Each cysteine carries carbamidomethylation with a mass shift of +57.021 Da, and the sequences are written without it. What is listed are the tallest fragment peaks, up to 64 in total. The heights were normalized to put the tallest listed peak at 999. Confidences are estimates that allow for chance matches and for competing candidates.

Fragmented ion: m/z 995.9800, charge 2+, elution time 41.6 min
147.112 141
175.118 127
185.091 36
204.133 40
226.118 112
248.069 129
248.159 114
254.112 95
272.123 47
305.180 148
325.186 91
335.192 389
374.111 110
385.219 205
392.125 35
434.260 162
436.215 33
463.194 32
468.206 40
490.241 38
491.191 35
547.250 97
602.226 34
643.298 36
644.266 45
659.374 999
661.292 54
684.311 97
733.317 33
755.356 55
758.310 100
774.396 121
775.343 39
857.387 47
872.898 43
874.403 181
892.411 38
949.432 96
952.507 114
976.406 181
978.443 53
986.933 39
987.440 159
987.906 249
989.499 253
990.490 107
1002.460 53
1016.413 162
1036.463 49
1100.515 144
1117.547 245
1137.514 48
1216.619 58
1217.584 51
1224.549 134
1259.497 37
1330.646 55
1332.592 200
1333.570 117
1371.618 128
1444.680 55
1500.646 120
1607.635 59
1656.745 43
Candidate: PSSFQNNVQSQDPQVSTK, probability 0.99
Bond coverage: 13 of 17; Taxon: Homo sapiens; Measured neutral mass: 1989.945 Da
Interpreted peaks: y1 147.112; y2 248.159; y3 335.192; y4 434.260; y6 659.374; y7 774.396; y9 989.499; y10 1117.547; y11 1216.619; y12 1330.646; y13 1444.680; b2 185.091; b3 272.123; b5 547.250; b6 661.292; b7 775.343; b8 874.403; b9 1002.460; b12 1332.592; b15 1656.745; y10-NH3 1100.515; b3-H2O 254.112; b6-NH3 644.266; b7-NH3 758.310; b8-NH3 857.387; internal PQ 226.118; internal PQV 325.186

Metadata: Derived from Homo sapiens. The sample: material: erythroid cells differentiated from umbilical cord blood; fraction: SCX fraction 2; method: label-free, Q Exactive. Protease: trypsin. Fragmentation technique: HCD.